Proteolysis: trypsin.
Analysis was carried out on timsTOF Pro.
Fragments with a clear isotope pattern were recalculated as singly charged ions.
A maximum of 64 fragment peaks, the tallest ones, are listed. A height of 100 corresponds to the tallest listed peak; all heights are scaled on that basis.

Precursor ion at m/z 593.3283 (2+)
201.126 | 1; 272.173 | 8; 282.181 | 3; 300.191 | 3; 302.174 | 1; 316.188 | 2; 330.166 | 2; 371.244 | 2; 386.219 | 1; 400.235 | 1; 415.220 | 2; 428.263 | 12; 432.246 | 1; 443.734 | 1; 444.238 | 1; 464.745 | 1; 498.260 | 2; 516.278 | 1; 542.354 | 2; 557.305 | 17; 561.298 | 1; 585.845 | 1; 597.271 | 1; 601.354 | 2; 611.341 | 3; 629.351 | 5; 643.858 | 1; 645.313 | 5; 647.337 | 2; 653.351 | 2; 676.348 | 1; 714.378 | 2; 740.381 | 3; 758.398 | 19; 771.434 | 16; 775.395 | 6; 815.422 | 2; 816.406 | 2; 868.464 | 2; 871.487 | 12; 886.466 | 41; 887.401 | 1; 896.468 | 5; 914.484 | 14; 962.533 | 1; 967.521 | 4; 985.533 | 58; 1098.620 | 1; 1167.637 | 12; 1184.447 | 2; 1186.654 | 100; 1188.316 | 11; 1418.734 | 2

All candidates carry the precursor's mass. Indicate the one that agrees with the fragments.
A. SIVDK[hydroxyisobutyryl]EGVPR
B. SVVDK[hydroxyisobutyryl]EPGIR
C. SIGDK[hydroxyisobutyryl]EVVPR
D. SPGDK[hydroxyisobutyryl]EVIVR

Answer: A, SIVDK[hydroxyisobutyryl]EGVPR. How many b and y ions match? 17 for A, 1 for B, 7 for C and 1 for D.

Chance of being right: 90%
Ions assigned: y2 at 272.173, y3 at 371.244, y4 at 428.263, y5 at 557.305, y6 at 771.434, y6++ at 386.219, y7 at 886.466, y7++ at 443.734, y8 at 985.533, y9 at 1098.620, b2 at 201.126, b3 at 300.191, b4 at 415.220, b5 at 629.351, b6 at 758.398, b7 at 815.422, b8 at 914.484, y7-H2O at 868.464, y8-H2O at 967.521, b3-H2O at 282.181, b5-H2O at 611.341, b6-H2O at 740.381, b8-H2O at 896.468, a5 at 601.354, int. DK[hydroxyisobutyryl]-CO at 302.174, int. DK[hydroxyisobutyryl] at 330.166